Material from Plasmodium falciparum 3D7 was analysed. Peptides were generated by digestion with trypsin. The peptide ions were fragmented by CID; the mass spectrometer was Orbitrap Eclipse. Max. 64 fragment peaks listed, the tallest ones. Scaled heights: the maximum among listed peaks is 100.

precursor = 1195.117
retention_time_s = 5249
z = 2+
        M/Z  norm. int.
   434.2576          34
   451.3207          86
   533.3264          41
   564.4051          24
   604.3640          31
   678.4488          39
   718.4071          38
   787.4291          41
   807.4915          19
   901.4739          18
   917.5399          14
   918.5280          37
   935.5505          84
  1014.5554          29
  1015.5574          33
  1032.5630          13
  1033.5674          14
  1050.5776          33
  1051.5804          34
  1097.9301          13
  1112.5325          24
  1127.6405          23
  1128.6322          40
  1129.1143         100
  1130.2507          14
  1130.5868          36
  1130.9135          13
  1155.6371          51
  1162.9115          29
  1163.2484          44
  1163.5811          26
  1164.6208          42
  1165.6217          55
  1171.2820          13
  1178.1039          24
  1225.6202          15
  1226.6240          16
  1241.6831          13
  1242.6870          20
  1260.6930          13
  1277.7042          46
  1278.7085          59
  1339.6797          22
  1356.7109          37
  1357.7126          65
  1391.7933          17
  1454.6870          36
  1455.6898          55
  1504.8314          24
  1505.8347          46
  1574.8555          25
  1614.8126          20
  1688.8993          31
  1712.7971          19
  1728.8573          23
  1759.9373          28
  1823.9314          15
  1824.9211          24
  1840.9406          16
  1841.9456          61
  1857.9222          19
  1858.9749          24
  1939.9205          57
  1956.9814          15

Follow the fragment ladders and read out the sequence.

Converting the precursor at m/z 1195.117 (2+) to neutral mass gives 2388.219 Da.

y-ion ladder, read starting at the C-terminus, from H2O plus a proton (19.018):
y1 451.3207: +432.3029 = K(+304.21)
y2 564.4051: +113.0844 = L/I
y3 678.4488: +114.0437 = N
y4 807.4915: +129.0427 = E
y5 935.5505: +128.0590 = Q
y6 1050.5776: +115.0271 = D
y7 1164.6208: +114.0432 = N
y8 1277.7042: +113.0834 = L/I
y10 1504.8314: +227.1272 = a gap that fits A + R, or L/I + N, or Q + V (order open)
Gap from the last y ion to MH+: 884.40 = a stretch that the mass alone does not identify

b ions in order from the N-terminus, measured from a proton (1.007):
b1 434.2576: +433.2503 = E with the terminal +304.21
b2 533.3264: +99.0688 = V
b3 604.3640: +71.0376 = A
b4 718.4071: +114.0431 = N
b 1112.5325: +394.1254 = a stretch that the mass alone does not identify
b 1225.6202: +113.0877 = L/I
b 1454.6870: +229.0668 = a gap that fits D + N (order open)

The complement of y 1504.8314 lies 167.00 from b 718.4071: S(+79.97)

Together the steps give [TMTpro]-EVANS[Phospho][gap 227.1272]LNDQENLK[TMTpro], with each open stretch written as its mass. Each L may be isoleucine.

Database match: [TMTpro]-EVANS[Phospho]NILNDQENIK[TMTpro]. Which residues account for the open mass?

Gap 227.1272 -> NI (227.127)
Peptide mass: 2388.218 Da (calculated).

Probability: 99%
Annotation: [(434.2576, "b1"), (451.3207, "y1"), (533.3264, "b2"), (564.4051, "y2"), (604.3640, "b3"), (678.4488, "y3"), (718.4071, "b4"), (787.4291, "b5-H3PO4"), (807.4915, "y4"), (901.4739, "b6-H3PO4"), (917.5399, "y5-H2O"), (918.5280, "y5-NH3"), (935.5505, "y5"), (1014.5554, "b7-H3PO4"), (1015.5574, "b7-H3PO4 isotope"), (1032.5630, "y6-H2O"), (1033.5674, "y6-H2O isotope"), (1050.5776, "y6"), (1051.5804, "y6 isotope"), (1112.5325, "b7"), (1127.6405, "b8-H3PO4"), (1164.6208, "y7"), (1165.6217, "y7 isotope"), (1225.6202, "b8"), (1226.6240, "b8 isotope"), (1241.6831, "b9-H3PO4"), (1277.7042, "y8"), (1278.7085, "y8 isotope"), (1356.7109, "b10-H3PO4"), (1454.6870, "b10"), (1455.6898, "b10 isotope"), (1504.8314, "y10"), (1840.9406, "b14-H3PO4")]